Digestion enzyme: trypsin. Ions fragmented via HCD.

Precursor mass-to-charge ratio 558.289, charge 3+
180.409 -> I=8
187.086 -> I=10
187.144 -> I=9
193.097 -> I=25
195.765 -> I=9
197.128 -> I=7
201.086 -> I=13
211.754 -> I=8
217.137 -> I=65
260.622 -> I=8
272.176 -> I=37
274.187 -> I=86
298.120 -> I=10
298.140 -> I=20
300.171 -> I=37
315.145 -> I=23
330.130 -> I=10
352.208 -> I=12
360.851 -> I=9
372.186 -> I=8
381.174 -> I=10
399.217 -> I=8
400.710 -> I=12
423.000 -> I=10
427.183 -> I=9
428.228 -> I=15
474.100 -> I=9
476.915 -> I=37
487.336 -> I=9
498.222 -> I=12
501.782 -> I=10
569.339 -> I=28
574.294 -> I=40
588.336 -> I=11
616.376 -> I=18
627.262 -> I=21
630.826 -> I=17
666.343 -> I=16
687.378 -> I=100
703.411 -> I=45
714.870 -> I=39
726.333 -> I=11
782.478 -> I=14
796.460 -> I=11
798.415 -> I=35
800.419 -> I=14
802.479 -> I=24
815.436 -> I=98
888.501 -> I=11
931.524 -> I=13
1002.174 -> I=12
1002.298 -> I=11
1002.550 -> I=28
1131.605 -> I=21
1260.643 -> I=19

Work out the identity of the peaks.
487.336 is y4 | 616.376 is y5 +E | 703.411 is y6 +S | 352.208 is y6^2+ | 802.479 is y7 +V | 931.524 is y8 +E | 1002.550 is y9 +A | 501.782 is y9^2+ | 1131.605 is y10 +E | 1260.643 is y11 +E | 630.826 is y11^2+ | 666.343 is y12^2+ +A | 714.870 is y13^2+ +P | 476.915 is y13^3+ | 217.137 is a2 | 298.140 is int(PAE) | 330.130 is int(AEE) | 427.183 is int(PAEE) | 498.222 is int(PAEEA) | 627.262 is int(PAEEAE)

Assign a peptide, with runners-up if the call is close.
{"MLPAEEAEVSEALKR": "99%"}